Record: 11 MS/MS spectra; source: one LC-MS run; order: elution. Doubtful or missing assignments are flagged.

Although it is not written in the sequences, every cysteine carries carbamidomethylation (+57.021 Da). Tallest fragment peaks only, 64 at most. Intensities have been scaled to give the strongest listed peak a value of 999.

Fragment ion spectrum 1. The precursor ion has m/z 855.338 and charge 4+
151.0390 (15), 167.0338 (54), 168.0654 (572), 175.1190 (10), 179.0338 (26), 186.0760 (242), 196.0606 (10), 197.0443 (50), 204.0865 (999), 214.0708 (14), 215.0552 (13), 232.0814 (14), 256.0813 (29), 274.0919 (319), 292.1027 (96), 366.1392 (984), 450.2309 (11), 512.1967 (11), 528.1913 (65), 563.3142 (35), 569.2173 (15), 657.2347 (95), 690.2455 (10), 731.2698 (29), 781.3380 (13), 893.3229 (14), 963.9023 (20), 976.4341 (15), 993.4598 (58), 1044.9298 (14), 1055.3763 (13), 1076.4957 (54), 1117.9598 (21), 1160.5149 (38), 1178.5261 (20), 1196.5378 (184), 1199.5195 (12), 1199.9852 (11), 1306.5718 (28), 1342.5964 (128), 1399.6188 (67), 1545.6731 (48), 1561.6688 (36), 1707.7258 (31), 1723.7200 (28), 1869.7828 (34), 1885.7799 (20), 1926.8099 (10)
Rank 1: N[+2424.8671]NSDISSTR, probability 0.90
Mods: an N-glycan of composition HexNAc5Hex6Fuc1NeuAc1 on N1
Monoisotopic mass: 3417.3194 Da
Peak identities: 175.1190 -> y1 | 450.2309 -> y4 | 563.3142 -> y5 | 168.0654 -> HexNAc-2H2O oxonium | 186.0760 -> HexNAc-H2O oxonium | 204.0865 -> HexNAc oxonium | 274.0919 -> NeuAc-H2O oxonium | 292.1027 -> NeuAc oxonium | 366.1392 -> HexHexNAc oxonium | 512.1967 -> HexHexNAcFuc oxonium | 528.1913 -> Hex2HexNAc oxonium | 657.2347 -> HexHexNAcNeuAc oxonium | 781.3380 -> Y3^2+ | 993.4598 -> Y0 | 1196.5378 -> Y1 | 1342.5964 -> Y1+Fuc | 1399.6188 -> Y2 | 1545.6731 -> Y2+Fuc | 1561.6688 -> Y3 | 1723.7200 -> Y4 | 1885.7799 -> Y5

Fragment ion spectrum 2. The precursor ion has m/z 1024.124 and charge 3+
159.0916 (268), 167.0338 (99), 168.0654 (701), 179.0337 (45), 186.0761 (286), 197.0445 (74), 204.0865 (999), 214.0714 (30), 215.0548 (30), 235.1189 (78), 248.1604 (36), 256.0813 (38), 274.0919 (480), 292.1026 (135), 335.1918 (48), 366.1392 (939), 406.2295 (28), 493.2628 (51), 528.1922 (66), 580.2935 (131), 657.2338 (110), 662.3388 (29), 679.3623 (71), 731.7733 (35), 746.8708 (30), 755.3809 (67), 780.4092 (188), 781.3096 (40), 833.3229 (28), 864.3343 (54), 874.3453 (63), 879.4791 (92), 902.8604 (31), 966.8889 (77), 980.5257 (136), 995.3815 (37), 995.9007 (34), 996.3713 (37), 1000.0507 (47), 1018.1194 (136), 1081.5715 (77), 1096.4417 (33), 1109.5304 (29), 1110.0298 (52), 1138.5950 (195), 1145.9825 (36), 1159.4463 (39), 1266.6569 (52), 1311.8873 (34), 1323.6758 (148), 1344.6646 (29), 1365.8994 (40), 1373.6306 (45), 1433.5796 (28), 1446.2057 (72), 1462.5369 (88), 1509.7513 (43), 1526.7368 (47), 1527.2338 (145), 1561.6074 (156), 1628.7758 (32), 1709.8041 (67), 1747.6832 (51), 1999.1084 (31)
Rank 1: unidentified

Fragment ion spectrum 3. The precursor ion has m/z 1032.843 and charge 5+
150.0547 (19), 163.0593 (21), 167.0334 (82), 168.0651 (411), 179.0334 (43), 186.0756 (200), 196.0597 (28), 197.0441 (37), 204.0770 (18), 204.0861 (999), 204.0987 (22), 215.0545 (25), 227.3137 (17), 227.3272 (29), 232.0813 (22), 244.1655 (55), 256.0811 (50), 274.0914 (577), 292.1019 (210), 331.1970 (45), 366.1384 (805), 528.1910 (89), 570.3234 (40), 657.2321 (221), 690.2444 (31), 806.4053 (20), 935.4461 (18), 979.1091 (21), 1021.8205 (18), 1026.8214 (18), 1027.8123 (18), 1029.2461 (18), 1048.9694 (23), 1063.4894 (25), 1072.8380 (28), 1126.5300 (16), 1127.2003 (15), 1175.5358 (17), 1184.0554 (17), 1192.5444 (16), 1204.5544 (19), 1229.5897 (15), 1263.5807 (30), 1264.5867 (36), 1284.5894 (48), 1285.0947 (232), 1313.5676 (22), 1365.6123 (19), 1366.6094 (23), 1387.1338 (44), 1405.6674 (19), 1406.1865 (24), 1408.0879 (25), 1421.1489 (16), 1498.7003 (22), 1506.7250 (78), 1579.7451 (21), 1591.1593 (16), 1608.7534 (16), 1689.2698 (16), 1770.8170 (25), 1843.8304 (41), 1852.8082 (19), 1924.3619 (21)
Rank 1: LPTQN[+2350.8304]ITFQTESSVAEQEAEFQSPK, probability 0.90
Mods: an N-glycan of composition HexNAc4Hex5Fuc1NeuAc2 on N5
Monoisotopic mass: 5159.1757 Da
Peak identities: 244.1655 -> y2 | 331.1970 -> y3 | 806.4053 -> y7 | 935.4461 -> y8 | 1192.5444 -> y10 | 1263.5807 -> y11 | 168.0651 -> HexNAc-2H2O oxonium | 186.0756 -> HexNAc-H2O oxonium | 204.0861 -> HexNAc oxonium | 274.0914 -> NeuAc-H2O oxonium | 292.1019 -> NeuAc oxonium | 366.1384 -> HexHexNAc oxonium | 528.1910 -> Hex2HexNAc oxonium | 657.2321 -> HexHexNAcNeuAc oxonium | 1126.5300 -> Y3^3+ | 1506.7250 -> Y1^2+ | 1579.7451 -> Y1+Fuc^2+ | 1689.2698 -> Y3^2+ | 1264.5867 -> y11 isotope

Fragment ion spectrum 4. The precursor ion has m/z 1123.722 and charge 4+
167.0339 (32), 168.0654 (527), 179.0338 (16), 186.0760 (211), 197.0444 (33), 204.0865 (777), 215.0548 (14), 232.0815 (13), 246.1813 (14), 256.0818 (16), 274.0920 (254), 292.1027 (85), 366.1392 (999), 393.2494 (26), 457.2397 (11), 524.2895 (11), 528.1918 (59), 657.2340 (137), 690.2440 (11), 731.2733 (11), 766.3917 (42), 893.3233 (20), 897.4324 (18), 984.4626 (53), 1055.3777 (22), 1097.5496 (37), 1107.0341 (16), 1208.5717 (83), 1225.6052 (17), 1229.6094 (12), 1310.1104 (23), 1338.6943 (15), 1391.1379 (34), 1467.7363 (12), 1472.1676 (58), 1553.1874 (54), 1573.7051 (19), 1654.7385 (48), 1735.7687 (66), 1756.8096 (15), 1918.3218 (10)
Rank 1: TLN[+2278.8092]QSSDELQLSMGNAMFVK, probability 0.90
Mods: an N-glycan of composition HexNAc5Hex6NeuAc1 on N3
Monoisotopic mass: 4490.8596 Da
Peak identities: 246.1813 -> y2 | 393.2494 -> y3 | 524.2895 -> y4 | 766.3917 -> y7 | 897.4324 -> y8 | 984.4626 -> y9 | 1097.5496 -> y10 | 1225.6052 -> y11 | 1338.6943 -> y12 | 1467.7363 -> y13 | 1756.8096 -> y16 | 457.2397 -> b4 | 1229.6094 -> b11 | 1208.5717 -> y11-17 | 168.0654 -> HexNAc-2H2O oxonium | 186.0760 -> HexNAc-H2O oxonium | 204.0865 -> HexNAc oxonium | 274.0920 -> NeuAc-H2O oxonium | 292.1027 -> NeuAc oxonium | 366.1392 -> HexHexNAc oxonium | 528.1918 -> Hex2HexNAc oxonium | 657.2340 -> HexHexNAcNeuAc oxonium | 1107.0341 -> Y0^2+ | 1310.1104 -> Y2^2+ | 1391.1379 -> Y3^2+ | 1472.1676 -> Y4^2+ | 1553.1874 -> Y5^2+

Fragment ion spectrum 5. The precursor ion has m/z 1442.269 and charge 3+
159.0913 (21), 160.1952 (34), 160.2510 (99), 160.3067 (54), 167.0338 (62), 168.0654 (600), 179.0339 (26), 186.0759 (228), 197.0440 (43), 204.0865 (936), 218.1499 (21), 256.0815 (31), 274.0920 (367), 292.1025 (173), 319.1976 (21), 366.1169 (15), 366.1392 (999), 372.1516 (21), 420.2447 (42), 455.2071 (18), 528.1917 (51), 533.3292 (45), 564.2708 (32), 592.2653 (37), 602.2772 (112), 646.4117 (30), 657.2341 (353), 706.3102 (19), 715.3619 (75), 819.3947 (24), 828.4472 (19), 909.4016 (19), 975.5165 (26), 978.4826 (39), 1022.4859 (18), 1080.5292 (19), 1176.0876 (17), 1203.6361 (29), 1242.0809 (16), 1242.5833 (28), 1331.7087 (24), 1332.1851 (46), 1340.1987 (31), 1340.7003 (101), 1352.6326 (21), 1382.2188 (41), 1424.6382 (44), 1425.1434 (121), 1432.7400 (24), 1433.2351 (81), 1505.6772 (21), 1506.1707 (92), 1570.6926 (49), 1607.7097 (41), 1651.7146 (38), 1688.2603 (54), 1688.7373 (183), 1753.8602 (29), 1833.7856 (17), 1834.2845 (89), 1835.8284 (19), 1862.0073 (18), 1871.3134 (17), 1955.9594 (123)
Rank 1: YTGN[+2569.9046]ASALFILPDQDK selected as M+2, probability 0.90
Mods: an N-glycan of composition HexNAc5Hex6NeuAc2 on N4
Monoisotopic mass: 4321.7777 Da
Peak identities: 602.2772 -> y5 | 715.3619 -> y6 | 828.4472 -> y7 | 975.5165 -> y8 | 168.0654 -> HexNAc-2H2O oxonium | 186.0759 -> HexNAc-H2O oxonium | 204.0865 -> HexNAc oxonium | 274.0920 -> NeuAc-H2O oxonium | 292.1025 -> NeuAc oxonium | 366.1392 -> HexHexNAc oxonium | 528.1917 -> Hex2HexNAc oxonium | 657.2341 -> HexHexNAcNeuAc oxonium | 978.4826 -> Y1^2+ | 1242.0809 -> Y4^2+ | 1955.9594 -> Y1 | 1242.5833 -> Y4^2+ isotope

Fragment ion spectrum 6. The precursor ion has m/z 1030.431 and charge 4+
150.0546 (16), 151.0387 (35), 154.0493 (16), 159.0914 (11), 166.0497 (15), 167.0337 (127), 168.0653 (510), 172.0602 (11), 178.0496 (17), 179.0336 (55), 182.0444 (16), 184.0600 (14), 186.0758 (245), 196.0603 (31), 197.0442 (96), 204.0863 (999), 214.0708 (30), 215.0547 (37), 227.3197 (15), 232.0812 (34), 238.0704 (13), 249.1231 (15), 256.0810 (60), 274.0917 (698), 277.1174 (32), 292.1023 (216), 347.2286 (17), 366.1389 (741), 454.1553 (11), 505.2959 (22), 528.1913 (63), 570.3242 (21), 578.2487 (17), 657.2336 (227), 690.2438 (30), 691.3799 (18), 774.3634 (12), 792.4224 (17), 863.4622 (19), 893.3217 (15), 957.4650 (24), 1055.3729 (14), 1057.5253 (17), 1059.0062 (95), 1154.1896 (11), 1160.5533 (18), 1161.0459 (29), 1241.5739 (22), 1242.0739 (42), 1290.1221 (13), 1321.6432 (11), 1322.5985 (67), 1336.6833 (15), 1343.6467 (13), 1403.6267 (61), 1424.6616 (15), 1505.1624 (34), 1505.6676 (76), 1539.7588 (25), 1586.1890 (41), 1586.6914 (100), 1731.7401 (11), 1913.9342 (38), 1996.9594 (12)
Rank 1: FEVDSPVYN[+2204.7724]ATWSASLK, probability 0.90
Mods: an N-glycan of composition HexNAc4Hex5NeuAc2 on N9
Monoisotopic mass: 4117.6931 Da
Peak identities: 347.2286 -> y3 | 505.2959 -> y5 | 691.3799 -> y6 | 792.4224 -> y7 | 863.4622 -> y8 | 1336.6833 -> y12 | 277.1174 -> b2 | 578.2487 -> b5 | 774.3634 -> b7 | 249.1231 -> a2 | 168.0653 -> HexNAc-2H2O oxonium | 186.0758 -> HexNAc-H2O oxonium | 204.0863 -> HexNAc oxonium | 274.0917 -> NeuAc-H2O oxonium | 292.1023 -> NeuAc oxonium | 366.1389 -> HexHexNAc oxonium | 528.1913 -> Hex2HexNAc oxonium | 657.2336 -> HexHexNAcNeuAc oxonium | 957.4650 -> Y0^2+ | 1059.0062 -> Y1^2+ | 1160.5533 -> Y2^2+ | 1241.5739 -> Y3^2+ | 1322.5985 -> Y4^2+ | 1403.6267 -> Y5^2+ | 1913.9342 -> Y0 | 159.0914 -> immonium W | 1161.0459 -> Y2^2+ isotope | 1242.0739 -> Y3^2+ isotope

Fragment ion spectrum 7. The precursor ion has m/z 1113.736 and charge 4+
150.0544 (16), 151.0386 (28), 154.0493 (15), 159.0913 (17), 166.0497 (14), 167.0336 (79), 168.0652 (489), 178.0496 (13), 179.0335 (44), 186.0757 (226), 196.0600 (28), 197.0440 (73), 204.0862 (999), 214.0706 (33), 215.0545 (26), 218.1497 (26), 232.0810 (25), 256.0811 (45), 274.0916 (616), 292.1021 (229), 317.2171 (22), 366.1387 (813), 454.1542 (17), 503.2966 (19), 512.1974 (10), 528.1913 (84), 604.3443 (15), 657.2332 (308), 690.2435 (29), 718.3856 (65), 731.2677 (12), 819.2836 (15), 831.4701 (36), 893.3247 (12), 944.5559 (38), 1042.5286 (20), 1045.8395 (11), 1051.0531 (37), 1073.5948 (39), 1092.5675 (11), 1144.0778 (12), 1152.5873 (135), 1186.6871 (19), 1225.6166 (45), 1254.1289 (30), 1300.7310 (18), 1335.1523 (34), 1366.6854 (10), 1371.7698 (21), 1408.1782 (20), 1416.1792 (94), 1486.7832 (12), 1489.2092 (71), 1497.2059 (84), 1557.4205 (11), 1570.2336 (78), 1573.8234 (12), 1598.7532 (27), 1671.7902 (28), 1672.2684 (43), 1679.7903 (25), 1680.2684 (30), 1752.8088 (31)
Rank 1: VLSN[+2350.8304]NSDANLELINTWVAK, probability 0.90
Mods: an N-glycan of composition HexNAc4Hex5Fuc1NeuAc2 on N4
Monoisotopic mass: 4450.9155 Da
Peak identities: 218.1497 -> y2 | 317.2171 -> y3 | 503.2966 -> y4 | 604.3443 -> y5 | 718.3856 -> y6 | 831.4701 -> y7 | 944.5559 -> y8 | 1073.5948 -> y9 | 1186.6871 -> y10 | 1300.7310 -> y11 | 1371.7698 -> y12 | 1486.7832 -> y13 | 1573.8234 -> y14 | 1366.6854 -> b13-17 | 168.0652 -> HexNAc-2H2O oxonium | 186.0757 -> HexNAc-H2O oxonium | 204.0862 -> HexNAc oxonium | 274.0916 -> NeuAc-H2O oxonium | 292.1021 -> NeuAc oxonium | 366.1387 -> HexHexNAc oxonium | 512.1974 -> HexHexNAcFuc oxonium | 528.1913 -> Hex2HexNAc oxonium | 657.2332 -> HexHexNAcNeuAc oxonium | 1051.0531 -> Y0^2+ | 1152.5873 -> Y1^2+ | 1225.6166 -> Y1+Fuc^2+ | 1254.1289 -> Y2^2+ | 1335.1523 -> Y3^2+ | 1416.1792 -> Y4^2+ | 1497.2059 -> Y5^2+ | 159.0913 -> immonium W

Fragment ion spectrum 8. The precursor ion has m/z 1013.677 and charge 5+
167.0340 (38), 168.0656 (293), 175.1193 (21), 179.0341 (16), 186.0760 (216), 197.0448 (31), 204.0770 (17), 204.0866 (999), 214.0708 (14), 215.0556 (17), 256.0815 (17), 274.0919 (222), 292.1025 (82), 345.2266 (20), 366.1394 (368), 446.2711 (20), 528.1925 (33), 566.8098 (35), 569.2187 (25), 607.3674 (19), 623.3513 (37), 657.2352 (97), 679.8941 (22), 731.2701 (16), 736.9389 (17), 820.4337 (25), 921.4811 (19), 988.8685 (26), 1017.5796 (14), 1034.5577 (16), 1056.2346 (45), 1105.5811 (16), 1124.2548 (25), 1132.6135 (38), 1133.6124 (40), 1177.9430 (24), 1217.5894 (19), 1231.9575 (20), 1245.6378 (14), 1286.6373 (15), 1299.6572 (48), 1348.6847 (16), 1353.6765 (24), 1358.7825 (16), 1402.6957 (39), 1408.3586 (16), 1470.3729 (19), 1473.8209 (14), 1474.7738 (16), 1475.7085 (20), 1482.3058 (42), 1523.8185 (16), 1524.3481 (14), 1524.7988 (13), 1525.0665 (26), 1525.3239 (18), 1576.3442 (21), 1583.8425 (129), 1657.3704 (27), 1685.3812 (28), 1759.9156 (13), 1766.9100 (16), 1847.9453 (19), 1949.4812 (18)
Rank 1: LSLHRPALEDLLLGSEANLTCTLTGLR carrying about 2101 Da of N-glycan of unsettled composition, probability 0.90
Peak identities: 175.1193 -> y1 | 345.2266 -> y3 | 446.2711 -> y4 | 820.4337 -> y7 | 921.4811 -> y8 | 1034.5577 -> y9 | 1348.6847 -> y12 | 607.3674 -> b5 | 1017.5796 -> b9 | 1132.6135 -> b10 | 566.8098 -> b10^2+ | 623.3513 -> b11^2+ | 1358.7825 -> b12 | 679.8941 -> b12^2+ | 1475.7085 -> y14-17 | 168.0656 -> HexNAc-2H2O oxonium | 186.0760 -> HexNAc-H2O oxonium | 204.0866 -> HexNAc oxonium | 274.0919 -> NeuAc-H2O oxonium | 292.1025 -> NeuAc oxonium | 366.1394 -> HexHexNAc oxonium | 528.1925 -> Hex2HexNAc oxonium | 657.2352 -> HexHexNAcNeuAc oxonium | 1056.2346 -> Y1^3+ | 1177.9430 -> Y3^3+ | 1231.9575 -> Y4^3+ | 1482.3058 -> Y0^2+ | 1583.8425 -> Y1^2+ | 1685.3812 -> Y2^2+ | 1133.6124 -> b10 isotope

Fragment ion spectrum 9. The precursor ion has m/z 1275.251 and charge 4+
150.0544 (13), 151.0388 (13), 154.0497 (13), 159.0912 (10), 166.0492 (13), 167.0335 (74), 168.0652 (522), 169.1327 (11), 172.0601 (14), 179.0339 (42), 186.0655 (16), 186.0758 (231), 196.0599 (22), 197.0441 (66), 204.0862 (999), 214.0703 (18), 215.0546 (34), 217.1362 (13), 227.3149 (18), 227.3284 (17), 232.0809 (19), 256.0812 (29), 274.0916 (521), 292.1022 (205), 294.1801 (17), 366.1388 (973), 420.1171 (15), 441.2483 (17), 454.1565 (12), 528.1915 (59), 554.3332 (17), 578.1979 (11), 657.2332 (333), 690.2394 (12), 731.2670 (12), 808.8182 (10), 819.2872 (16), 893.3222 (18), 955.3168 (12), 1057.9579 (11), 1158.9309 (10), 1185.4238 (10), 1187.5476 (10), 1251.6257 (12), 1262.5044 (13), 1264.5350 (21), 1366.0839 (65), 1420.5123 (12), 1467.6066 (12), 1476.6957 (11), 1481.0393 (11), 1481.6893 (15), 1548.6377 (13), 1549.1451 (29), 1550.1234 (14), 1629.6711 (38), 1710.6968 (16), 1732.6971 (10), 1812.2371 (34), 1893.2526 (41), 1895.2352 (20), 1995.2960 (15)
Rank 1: CSDGWSFDATTLDDN[+2569.9046]GTMLFFK, probability 0.90
Mods: an N-glycan of composition HexNAc5Hex6NeuAc2 on N15
Monoisotopic mass: 5096.9718 Da
Peak identities: 294.1801 -> y2 | 441.2483 -> y3 | 554.3332 -> y4 | 1187.5476 -> y10 | 420.1171 -> b4 | 955.3168 -> b8 | 168.0652 -> HexNAc-2H2O oxonium | 186.0758 -> HexNAc-H2O oxonium | 204.0862 -> HexNAc oxonium | 274.0916 -> NeuAc-H2O oxonium | 292.1022 -> NeuAc oxonium | 366.1388 -> HexHexNAc oxonium | 528.1915 -> Hex2HexNAc oxonium | 657.2332 -> HexHexNAcNeuAc oxonium | 1264.5350 -> Y0^2+ | 1366.0839 -> Y1^2+ | 1467.6066 -> Y2^2+ | 1548.6377 -> Y3^2+ | 1629.6711 -> Y4^2+ | 1710.6968 -> Y5^2+ | 159.0912 -> immonium W | 1549.1451 -> Y3^2+ isotope

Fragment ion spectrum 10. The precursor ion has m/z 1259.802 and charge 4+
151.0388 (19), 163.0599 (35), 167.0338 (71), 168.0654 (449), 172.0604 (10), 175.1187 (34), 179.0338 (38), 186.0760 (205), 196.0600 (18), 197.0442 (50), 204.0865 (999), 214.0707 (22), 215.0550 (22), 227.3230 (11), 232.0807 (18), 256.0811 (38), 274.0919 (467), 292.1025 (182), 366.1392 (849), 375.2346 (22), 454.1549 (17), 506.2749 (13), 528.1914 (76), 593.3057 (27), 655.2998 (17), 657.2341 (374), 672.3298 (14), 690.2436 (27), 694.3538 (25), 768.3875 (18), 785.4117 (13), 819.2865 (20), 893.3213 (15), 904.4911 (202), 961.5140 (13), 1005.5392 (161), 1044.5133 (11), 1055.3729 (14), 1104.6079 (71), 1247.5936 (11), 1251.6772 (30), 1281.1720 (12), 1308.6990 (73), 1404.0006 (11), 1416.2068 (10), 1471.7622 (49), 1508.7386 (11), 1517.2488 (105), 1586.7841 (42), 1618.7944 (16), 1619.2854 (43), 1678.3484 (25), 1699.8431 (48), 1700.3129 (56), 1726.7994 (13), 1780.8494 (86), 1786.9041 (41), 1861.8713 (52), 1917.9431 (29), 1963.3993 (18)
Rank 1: AN[+2204.7724]LSSQALQMSLDYGFVTPLTSMSIR selected as M+1, probability 0.90
Mods: an N-glycan of composition HexNAc4Hex5NeuAc2 on N2
Monoisotopic mass: 5034.1765 Da
Peak identities: 175.1187 -> y1 | 375.2346 -> y3 | 506.2749 -> y4 | 593.3057 -> y5 | 694.3538 -> y6 | 904.4911 -> y8 | 1005.5392 -> y9 | 1104.6079 -> y10 | 1251.6772 -> y11 | 1308.6990 -> y12 | 1471.7622 -> y13 | 1586.7841 -> y14 | 1786.9041 -> y16 | 1917.9431 -> y17 | 672.3298 -> b7 | 785.4117 -> b8 | 1044.5133 -> b10 | 1726.7994 -> b16 | 655.2998 -> b7-17 | 768.3875 -> b8-17 | 168.0654 -> HexNAc-2H2O oxonium | 186.0760 -> HexNAc-H2O oxonium | 204.0865 -> HexNAc oxonium | 274.0919 -> NeuAc-H2O oxonium | 292.1025 -> NeuAc oxonium | 366.1392 -> HexHexNAc oxonium | 528.1914 -> Hex2HexNAc oxonium | 657.2341 -> HexHexNAcNeuAc oxonium | 1517.2488 -> Y1^2+ | 1618.7944 -> Y2^2+ | 1780.8494 -> Y4^2+ | 1861.8713 -> Y5^2+ | 1619.2854 -> Y2^2+ isotope

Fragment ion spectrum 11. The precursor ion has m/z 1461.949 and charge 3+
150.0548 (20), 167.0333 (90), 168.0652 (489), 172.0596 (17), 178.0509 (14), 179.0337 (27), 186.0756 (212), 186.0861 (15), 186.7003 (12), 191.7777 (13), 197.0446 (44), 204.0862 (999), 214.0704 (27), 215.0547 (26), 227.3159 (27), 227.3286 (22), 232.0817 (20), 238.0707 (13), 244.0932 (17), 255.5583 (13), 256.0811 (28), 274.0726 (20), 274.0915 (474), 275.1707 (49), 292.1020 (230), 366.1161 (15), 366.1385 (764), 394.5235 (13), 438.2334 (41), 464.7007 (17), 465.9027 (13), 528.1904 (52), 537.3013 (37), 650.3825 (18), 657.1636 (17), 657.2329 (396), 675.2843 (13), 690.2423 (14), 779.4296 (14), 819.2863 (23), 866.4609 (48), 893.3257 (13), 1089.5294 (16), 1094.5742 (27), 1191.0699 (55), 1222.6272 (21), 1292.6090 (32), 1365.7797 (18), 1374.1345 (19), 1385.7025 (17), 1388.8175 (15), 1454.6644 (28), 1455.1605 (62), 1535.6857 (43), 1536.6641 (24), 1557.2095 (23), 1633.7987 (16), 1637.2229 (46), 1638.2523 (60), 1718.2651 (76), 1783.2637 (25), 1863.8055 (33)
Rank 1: SLTFN[+2204.7724]ETYQDISELVYGAK selected as M+1, probability 0.90
Mods: an N-glycan of composition HexNAc4Hex5NeuAc2 on N5
Monoisotopic mass: 4381.8253 Da
Peak identities: 275.1707 -> y3 | 438.2334 -> y4 | 537.3013 -> y5 | 650.3825 -> y6 | 779.4296 -> y7 | 866.4609 -> y8 | 1094.5742 -> y10 | 1222.6272 -> y11 | 1385.7025 -> y12 | 168.0652 -> HexNAc-2H2O oxonium | 186.0756 -> HexNAc-H2O oxonium | 204.0862 -> HexNAc oxonium | 274.0915 -> NeuAc-H2O oxonium | 292.1020 -> NeuAc oxonium | 366.1385 -> HexHexNAc oxonium | 528.1904 -> Hex2HexNAc oxonium | 657.2329 -> HexHexNAcNeuAc oxonium | 1089.5294 -> Y0^2+ | 1191.0699 -> Y1^2+ | 1292.6090 -> Y2^2+ | 1454.6644 -> Y4^2+ | 1535.6857 -> Y5^2+ | 244.0932 -> internal-NE | 1455.1605 -> Y4^2+ isotope

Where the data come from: Tissue samples come in paired C and N pieces from nine donors (G2–G10), possibly cancer and adjacent normal tissue. Plasma and RB samples were processed in triplicate with additional pretreatment variants (SMSC, RPR). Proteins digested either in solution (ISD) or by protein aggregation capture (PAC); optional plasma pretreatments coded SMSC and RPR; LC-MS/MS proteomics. Digestion was done with trypsin. The data were collected using HCD fragmentation.